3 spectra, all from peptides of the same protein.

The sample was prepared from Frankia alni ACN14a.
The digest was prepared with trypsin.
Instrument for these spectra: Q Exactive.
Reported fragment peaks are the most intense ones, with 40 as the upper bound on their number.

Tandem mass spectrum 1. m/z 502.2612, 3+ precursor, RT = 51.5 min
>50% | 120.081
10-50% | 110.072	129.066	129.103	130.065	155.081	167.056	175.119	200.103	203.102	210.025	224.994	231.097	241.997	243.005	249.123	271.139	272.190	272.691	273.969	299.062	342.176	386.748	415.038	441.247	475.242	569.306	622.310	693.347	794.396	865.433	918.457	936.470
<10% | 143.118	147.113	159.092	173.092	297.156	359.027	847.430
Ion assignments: 175.119 (y1), 475.242 (y3), 622.310 (y4), 693.347 (y5), 794.396 (y6), 865.433 (y7), 936.470 (y8), 129.066 (b2), 200.103 (b3), 271.139 (b4), 342.176 (b5), 441.247 (b6), 569.306 (b7), 847.430 (y7-H2O), 918.457 (y8-H2O), 155.081 (internal-AT-H2O), 173.092 (internal-AT), 120.081 (Imm-F), 159.092 (Imm-W)
Matches:
1. AGAAAVQAATAFWNR (near certain, 99%)

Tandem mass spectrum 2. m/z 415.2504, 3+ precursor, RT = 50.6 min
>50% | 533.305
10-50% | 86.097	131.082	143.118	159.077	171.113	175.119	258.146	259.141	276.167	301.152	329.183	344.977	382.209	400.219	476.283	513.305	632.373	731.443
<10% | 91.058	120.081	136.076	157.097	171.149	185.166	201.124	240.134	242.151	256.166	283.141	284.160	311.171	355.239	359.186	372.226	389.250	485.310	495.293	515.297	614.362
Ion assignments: 175.119 (y1), 276.167 (y2), 389.250 (y3), 476.283 (y4), 533.305 (y5), 632.373 (y6), 731.443 (y7), 159.077 (b2), 258.146 (b3), 329.183 (b4), 400.219 (b5), 513.305 (b6), 259.141 (y2-NH3), 372.226 (y3-NH3), 515.297 (y5-H2O), 614.362 (y6-H2O), 240.134 (b3-H2O), 311.171 (b4-H2O), 382.209 (b5-H2O), 495.293 (b6-H2O), 131.082 (a2), 485.310 (a6), 143.118 (internal-AV-CO), 157.097 (internal-VG), 171.113 (internal-AV), 201.124 (internal-SI), 242.151 (internal-AVA), 256.166 (internal-AAI), 86.097 (Imm-L/I)
Matches:
1. SAVAAIVVGSITR (near certain, 99%)

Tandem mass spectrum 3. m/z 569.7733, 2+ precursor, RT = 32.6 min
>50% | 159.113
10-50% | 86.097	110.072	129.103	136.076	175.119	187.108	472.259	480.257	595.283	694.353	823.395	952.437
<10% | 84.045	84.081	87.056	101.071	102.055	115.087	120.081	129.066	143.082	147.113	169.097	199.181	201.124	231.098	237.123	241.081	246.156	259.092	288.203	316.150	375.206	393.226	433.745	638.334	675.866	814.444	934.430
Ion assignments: 175.119 (y1), 246.156 (y2), 393.226 (y3), 480.257 (y4), 595.283 (y5), 694.353 (y6), 823.395 (y7), 952.437 (y8), 187.108 (b2), 316.150 (b3), 934.430 (y8-H2O), 169.097 (b2-H2O), 159.113 (a2), 231.098 (internal-EE-CO), 241.081 (internal-EE-H2O), 259.092 (internal-EE), 84.045 (Imm-E-H2O), 102.055 (Imm-E), 120.081 (Imm-F)
Matches:
1. SVEEVDSFAR (near certain, 99%)

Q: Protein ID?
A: Dihydroorotate dehydrogenase A (Dihydroorotate oxidase A) (DHOdehase A) (DHODase A) (DHOD A) (FRAAL1902, Q0RPH9).

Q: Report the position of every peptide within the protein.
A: SVEEVDSFAR (22-31), SAVAAIVVGSITR (32-44), AGAAAVQAATAFWNR (276-290).

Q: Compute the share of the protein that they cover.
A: The peptides include 38 of the 318 residues of the protein (12%).